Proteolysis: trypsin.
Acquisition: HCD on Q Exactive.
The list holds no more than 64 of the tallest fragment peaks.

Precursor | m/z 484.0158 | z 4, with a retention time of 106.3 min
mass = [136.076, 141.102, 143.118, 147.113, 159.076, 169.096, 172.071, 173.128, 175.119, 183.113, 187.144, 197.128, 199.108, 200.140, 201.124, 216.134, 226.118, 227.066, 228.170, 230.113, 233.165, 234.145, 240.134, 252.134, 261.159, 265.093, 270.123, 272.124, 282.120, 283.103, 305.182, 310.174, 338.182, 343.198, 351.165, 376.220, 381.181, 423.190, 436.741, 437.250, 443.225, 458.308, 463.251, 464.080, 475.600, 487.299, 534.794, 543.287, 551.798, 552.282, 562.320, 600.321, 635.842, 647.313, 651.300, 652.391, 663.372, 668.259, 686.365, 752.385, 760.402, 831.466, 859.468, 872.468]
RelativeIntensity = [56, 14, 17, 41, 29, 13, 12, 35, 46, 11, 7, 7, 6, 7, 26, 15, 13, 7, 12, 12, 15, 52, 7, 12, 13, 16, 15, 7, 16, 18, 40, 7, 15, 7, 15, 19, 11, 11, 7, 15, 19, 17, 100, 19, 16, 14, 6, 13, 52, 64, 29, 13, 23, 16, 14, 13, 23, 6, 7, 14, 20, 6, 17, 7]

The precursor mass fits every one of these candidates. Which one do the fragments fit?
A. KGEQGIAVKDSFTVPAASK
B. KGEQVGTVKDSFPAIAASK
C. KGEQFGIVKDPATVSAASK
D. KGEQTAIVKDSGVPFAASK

It is C, KGEQFGIVKDPATVSAASK.

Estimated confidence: very strong, 99%
Identified fragments: 463.251 -> y(5); 551.798 -> b(10) 2+; 234.145 -> y(2); 147.113 -> y(1); 305.182 -> y(3); 173.128 -> int. TV-CO; 562.320 -> y(6); 159.076 -> int. SA; 201.124 -> int. TV; 635.842 -> b(12) 2+; 663.372 -> y(7); 760.402 -> b(7); 376.220 -> y(4); 443.225 -> b(4); 859.468 -> b(8); 647.313 -> b(6); 216.134 -> y(2)-H2O; 543.287 -> b(10)-NH3 2+; 169.096 -> b(2)-NH3; 600.321 -> b(11) 2+; 228.170 -> int. VK; 230.113 -> int. SAA; 183.113 -> int. TV-H2O; 343.198 -> int. VKD; 686.365 -> b(13) 2+